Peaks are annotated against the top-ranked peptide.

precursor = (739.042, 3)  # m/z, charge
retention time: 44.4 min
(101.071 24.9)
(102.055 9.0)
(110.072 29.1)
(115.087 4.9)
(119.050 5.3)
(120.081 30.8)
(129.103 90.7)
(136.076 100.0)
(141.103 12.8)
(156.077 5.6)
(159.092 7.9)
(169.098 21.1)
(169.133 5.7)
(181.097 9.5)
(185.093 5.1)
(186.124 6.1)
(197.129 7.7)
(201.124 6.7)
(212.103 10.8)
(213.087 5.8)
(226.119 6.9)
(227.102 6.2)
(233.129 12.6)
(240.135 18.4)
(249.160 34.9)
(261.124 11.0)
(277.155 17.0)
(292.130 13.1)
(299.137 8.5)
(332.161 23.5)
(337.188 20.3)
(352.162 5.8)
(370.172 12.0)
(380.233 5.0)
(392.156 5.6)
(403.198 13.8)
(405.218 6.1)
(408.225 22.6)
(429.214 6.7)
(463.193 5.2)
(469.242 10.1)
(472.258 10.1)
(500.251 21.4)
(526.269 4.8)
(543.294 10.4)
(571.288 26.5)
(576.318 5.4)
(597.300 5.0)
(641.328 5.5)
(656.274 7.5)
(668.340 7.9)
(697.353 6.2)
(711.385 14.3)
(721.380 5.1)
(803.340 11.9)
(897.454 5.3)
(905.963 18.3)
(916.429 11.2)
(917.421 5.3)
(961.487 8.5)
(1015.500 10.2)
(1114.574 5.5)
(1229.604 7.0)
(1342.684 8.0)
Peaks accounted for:
ion	m/z
imm(Y)	136.076
a2	249.160
imm(F)	120.081
imm(H)	110.072
imm(Q)	101.071
y16(2+)	905.963
b2	277.155
int PNSA	370.172
y6	803.340
y7	916.429
y8	1015.500
int PNSAV	469.242
y17-NH3(2+)	961.487
int PNS	299.137
y11	1342.684
y5	656.274
y10	1229.604
b3	405.218
y9	1114.574
y16-NH3(2+)	897.454
y12(2+)	721.380
Plausible peptides: {"IYQPNSAVLDVVIFHRDDN": 0.99}
Formula: C99H151N27O31; Calculated mass: 2214.1069 Da; Taxon: Diaphorina citri; Neutral mass: 2214.104 Da; Order taken from the database: I1-Y2, P4-A7, H15-N19

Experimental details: Material from Diaphorina citri was analysed. Undigested sample; no protease applied. Spectrometer: Orbitrap Fusion Lumos.